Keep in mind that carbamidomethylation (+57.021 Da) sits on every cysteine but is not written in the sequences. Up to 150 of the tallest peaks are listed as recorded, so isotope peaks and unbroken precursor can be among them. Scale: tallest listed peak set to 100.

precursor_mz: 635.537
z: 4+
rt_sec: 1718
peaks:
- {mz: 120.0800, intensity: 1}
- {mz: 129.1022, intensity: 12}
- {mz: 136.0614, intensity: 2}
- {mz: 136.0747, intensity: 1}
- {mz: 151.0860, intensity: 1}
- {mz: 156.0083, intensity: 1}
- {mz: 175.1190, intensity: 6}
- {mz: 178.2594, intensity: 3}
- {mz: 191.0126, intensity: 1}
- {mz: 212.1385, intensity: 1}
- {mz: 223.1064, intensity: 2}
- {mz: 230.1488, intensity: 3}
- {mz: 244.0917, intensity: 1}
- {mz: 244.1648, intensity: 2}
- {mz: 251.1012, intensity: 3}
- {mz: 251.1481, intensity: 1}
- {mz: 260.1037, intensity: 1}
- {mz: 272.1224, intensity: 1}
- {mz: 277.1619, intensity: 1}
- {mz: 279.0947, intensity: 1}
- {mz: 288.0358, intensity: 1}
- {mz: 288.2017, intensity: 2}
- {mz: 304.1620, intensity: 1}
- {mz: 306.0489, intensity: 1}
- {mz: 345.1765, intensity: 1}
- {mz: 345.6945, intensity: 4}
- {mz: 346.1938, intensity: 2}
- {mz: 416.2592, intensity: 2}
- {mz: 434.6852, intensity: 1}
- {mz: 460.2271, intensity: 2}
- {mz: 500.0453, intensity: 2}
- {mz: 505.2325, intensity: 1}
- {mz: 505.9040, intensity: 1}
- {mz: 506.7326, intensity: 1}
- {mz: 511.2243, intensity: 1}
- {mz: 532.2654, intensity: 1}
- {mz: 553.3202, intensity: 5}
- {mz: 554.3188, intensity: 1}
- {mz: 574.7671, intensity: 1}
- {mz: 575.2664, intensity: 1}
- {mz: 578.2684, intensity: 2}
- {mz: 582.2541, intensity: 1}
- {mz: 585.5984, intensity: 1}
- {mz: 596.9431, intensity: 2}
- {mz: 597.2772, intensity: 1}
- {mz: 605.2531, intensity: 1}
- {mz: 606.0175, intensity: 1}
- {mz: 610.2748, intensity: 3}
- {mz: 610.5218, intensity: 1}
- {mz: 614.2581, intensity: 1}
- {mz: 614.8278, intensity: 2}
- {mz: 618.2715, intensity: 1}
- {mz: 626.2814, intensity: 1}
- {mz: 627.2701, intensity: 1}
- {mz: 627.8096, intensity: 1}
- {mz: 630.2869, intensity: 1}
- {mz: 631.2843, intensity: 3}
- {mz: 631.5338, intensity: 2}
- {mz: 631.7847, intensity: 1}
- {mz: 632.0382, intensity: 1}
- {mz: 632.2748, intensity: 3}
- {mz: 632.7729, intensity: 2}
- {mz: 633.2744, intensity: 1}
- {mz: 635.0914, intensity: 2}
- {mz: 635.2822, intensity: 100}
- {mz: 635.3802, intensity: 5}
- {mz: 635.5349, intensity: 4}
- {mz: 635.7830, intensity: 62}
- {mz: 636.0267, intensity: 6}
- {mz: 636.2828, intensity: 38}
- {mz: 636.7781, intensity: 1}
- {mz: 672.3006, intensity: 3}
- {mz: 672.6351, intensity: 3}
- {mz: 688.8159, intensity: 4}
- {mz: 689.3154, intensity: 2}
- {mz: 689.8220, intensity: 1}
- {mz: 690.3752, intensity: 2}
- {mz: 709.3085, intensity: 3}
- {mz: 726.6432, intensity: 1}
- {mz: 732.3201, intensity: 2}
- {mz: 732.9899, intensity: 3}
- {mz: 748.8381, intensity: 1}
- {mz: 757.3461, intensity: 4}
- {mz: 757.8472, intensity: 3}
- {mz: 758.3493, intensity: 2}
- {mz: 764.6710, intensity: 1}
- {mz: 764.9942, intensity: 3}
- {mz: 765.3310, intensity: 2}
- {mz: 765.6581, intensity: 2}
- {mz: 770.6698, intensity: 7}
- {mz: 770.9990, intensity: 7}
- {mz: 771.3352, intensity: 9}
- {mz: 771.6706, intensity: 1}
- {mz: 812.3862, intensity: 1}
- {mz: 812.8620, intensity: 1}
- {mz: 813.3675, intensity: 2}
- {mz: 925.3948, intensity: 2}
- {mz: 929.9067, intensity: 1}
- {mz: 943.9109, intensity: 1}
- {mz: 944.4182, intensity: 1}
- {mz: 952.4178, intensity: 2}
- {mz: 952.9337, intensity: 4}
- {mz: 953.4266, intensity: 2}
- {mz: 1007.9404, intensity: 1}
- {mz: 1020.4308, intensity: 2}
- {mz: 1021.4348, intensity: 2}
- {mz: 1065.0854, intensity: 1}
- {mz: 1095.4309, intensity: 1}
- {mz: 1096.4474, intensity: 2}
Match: TKDYQDFQHLDNDNDHHQLR 99%
Chemical formula: C107H155N35O38
Share of listed intensity explained: 29%
Bonds covered: 15 of 19
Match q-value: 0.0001
Taxon: Mus musculus
Observed mass: 2538.119 Da
Order not fixed by the main ion series: Y4-Q5, F7-Q8, N12-D13, N14-D15
Annotated peaks:
175.1190 → y1
288.2017 → y2
416.2592 → y3
553.3202 → y4
277.1619 → y4(2+)
690.3752 → y5
345.6945 → y5(2+)
460.2271 → y7(2+)
574.7671 → y9(2+)
632.2748 → y10(2+)
688.8159 → y11(2+)
757.3461 → y12(2+)
505.2325 → y12(3+)
596.9431 → y14(3+)
952.4178 → y15(2+)
732.3201 → y17(3+)
770.6698 → y18(3+)
813.3675 → y19(3+)
610.2748 → y19(4+)
230.1488 → b2
345.1765 → b3
582.2541 → b9(2+)
925.3948 → b15(2+)
748.8381 → y12-NH3(2+)
812.8620 → y13-NH3(2+)
943.9109 → y15-NH3(2+)
1007.9404 → y16-NH3(2+)
212.1385 → b2-H2O
630.2869 → b10-NH3(2+)
631.2843 → precursor-NH3(4+)
635.5349 → precursor(4+)
244.0917 → int. QD
251.1012 → int. DY-CO
251.1481 → int. HL
279.0947 → int. DY
120.0800 → immonium F
136.0747 → immonium Y
346.1938 → y5(2+) M+1
554.3188 → y4 M+1
575.2664 → y9(2+) M+1
597.2772 → y14(3+) M+1
610.5218 → y19(4+) M+1
631.5338 → precursor-NH3(4+) M+1
631.7847 → precursor-NH3(4+) M+2
632.0382 → precursor-NH3(4+) M+3
632.7729 → y10(2+) M+1
633.2744 → y10(2+) M+2
689.3154 → y11(2+) M+1
689.8220 → y11(2+) M+2
757.8472 → y12(2+) M+1
758.3493 → y12(2+) M+2
770.9990 → y18(3+) M+1
771.3352 → y18(3+) M+2
771.6706 → y18(3+) M+3
944.4182 → y15-NH3(2+) M+1

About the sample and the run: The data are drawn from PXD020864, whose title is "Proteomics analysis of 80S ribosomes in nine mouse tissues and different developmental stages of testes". The sample comes from Mus musculus. Recorded for this sample: material: liver; time: adult; extract: 80S ribosome (monosome) proteins. Digestion enzyme: trypsin. The fragmentation method was HCD, and the measurements were made on Orbitrap Fusion Lumos.